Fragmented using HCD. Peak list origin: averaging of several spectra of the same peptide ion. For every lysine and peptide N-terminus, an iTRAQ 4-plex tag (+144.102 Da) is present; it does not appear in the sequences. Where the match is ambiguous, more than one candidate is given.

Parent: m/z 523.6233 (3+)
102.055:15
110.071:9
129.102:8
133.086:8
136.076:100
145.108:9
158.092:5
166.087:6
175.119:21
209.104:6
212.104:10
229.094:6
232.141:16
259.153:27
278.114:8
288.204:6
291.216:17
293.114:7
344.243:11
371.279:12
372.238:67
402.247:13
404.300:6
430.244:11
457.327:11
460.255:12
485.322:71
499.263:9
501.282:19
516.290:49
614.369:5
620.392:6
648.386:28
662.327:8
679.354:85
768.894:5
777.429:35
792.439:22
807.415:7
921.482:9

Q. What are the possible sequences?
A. NIIYEIYNNLR [secure]

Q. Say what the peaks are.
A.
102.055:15 immonium E
110.071:9 unknown
129.102:8 unknown
133.086:8 unknown
136.076:100 immonium Y
145.108:9 tag ion
158.092:5 y1-NH3
166.087:6 unknown
175.119:21 y1
209.104:6 unknown
212.104:10 unknown
229.094:6 int NN
232.141:16 unknown
259.153:27 b1
278.114:8 int YN
288.204:6 y2
291.216:17 unknown
293.114:7 int YE
344.243:11 a2
371.279:12 unknown
372.238:67 b2
402.247:13 y3
404.300:6 unknown
430.244:11 unknown
457.327:11 a3
460.255:12 unknown
485.322:71 b3
499.263:9 y4-NH3
501.282:19 unknown
516.290:49 y4
614.369:5 unknown
620.392:6 a4
648.386:28 b4
662.327:8 y5-NH3
679.354:85 y5
768.894:5 unknown
777.429:35 b5
792.439:22 y6
807.415:7 unknown
921.482:9 y7

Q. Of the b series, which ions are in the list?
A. b1, b2, b3, b4 and b5.

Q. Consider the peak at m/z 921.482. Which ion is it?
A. Ion y7 is the peak at m/z 921.482: the last 7 residues (EIYNNLR), charge 1+.

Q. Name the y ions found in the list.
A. y1, y2, y3, y4, y5, y6 and y7.